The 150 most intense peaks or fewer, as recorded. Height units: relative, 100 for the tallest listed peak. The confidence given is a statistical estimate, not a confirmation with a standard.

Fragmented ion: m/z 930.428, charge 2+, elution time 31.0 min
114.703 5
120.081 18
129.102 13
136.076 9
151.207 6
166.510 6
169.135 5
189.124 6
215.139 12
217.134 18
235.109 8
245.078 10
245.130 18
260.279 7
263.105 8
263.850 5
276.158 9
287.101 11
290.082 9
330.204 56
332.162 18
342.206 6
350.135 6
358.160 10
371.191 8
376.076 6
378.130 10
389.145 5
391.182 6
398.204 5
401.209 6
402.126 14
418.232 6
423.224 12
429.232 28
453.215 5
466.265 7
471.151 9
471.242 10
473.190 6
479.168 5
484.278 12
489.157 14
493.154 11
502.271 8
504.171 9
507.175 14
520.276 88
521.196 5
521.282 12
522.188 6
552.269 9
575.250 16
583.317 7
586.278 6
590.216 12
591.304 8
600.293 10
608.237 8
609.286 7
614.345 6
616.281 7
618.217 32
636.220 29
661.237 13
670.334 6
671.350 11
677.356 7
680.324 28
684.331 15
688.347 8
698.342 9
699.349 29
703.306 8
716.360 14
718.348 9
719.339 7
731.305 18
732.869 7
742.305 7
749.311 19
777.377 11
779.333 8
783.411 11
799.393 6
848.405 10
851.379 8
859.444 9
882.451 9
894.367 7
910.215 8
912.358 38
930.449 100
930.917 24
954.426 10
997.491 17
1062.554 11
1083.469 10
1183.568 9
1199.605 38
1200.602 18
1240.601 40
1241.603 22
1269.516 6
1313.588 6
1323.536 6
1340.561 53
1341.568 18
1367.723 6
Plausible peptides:
- FDDELGWDVVHEEAAK - 99%
Modifications: none
Molecular formula: C83H118N20O29
Calculated monoisotopic mass: 1858.8374 Da
Intensity explained: 17%
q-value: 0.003
From protein: Flavorubredoxin (SAMN02745219_01640, A0A1M6G5M6)
Stretches of unproven order: F1-D2, E13-K16
Explained peaks: immonium F (120.081) | y1-H2O (129.102) | a2 (235.109) | b2 (263.105) | a3 (350.135) | b3 (378.130) | y4-NH3 (401.209) | y4 (418.232) | b4-H2O (489.157) | b4 (507.175) | y12^2 (677.356) | y6 (684.331) | y13-H2O^2 (732.869) | y7 (783.411) | y14^2 (799.393) | y8 (882.451) | y9 (997.491) | y10 (1183.568) | y11 (1240.601) | y11 iso1 (1241.603) | b11 (1313.588)

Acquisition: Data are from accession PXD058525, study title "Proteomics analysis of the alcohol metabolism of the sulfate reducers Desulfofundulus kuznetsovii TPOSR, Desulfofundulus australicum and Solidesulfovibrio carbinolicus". The sample: organism: Desulfofundulus kuznetsovii; strain: TPOSR; material: cells; genotype: wild type; treatment: electron donor: butanol; dose: 5 mM; medium: sulfate basal medium with cobalt and vitamin B12; time: mid-exponential phase; setting: 55 °C. Protease used: trypsin. Run on Orbitrap Exploris 480, fragmented with HCD.